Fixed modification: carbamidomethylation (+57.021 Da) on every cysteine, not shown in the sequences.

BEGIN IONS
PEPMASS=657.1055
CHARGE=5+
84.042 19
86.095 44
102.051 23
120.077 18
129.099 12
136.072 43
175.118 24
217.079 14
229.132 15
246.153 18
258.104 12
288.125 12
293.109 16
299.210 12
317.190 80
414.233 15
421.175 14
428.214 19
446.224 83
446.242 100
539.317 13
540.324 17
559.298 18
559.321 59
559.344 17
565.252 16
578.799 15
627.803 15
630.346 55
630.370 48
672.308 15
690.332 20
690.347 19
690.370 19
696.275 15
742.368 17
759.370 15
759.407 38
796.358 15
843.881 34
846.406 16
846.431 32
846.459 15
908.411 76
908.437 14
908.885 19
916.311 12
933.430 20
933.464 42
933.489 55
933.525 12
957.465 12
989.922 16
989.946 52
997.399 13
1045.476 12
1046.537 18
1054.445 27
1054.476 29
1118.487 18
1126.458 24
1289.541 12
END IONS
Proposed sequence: AKVDEFPLCGHMVSDEYEQLSSEALEAAR (confidence 99%)
Molecular formula: C140H217N37O50S2 | Calculated mass: 3280.5016 Da | Precursor mass error: -3.2 ppm | Intensity explained: 53% | Backbone bonds with an ion: 18 of 28 | Protein match: Large ribosomal subunit protein uL16 (RPL10, P27635) | Protein positions: 41-69 | Organism: Homo sapiens | Precursor neutral mass: 3280.491 Da | Residues whose order the peaks leave open: A1-V3, E5-F6, P7-H11, M12-D15
Fragment matches:
m/z 446.242: y4
m/z 317.190: y3
m/z 908.411: b16++
m/z 559.321: y5
m/z 630.346: y6
m/z 989.946: b17++
m/z 86.095: L/I immonium
m/z 933.464: y9
m/z 759.407: y7
m/z 843.881: b15++
m/z 846.431: y8
m/z 1054.445: b18++
m/z 175.118: y1
m/z 690.347: b6
m/z 1118.487: b19++
m/z 246.153: y2
m/z 1046.537: y10
m/z 742.368: y7-NH3
m/z 565.252: int. PLCGH
m/z 414.233: b4
m/z 578.799: y11-H2O++
m/z 627.803: b11++
m/z 229.132: y2-NH3
m/z 421.175: int. YEQ
m/z 299.210: b3

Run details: organism=Homo sapiens. Cleavage enzyme: trypsin. Acquisition was done on TripleTOF 5600.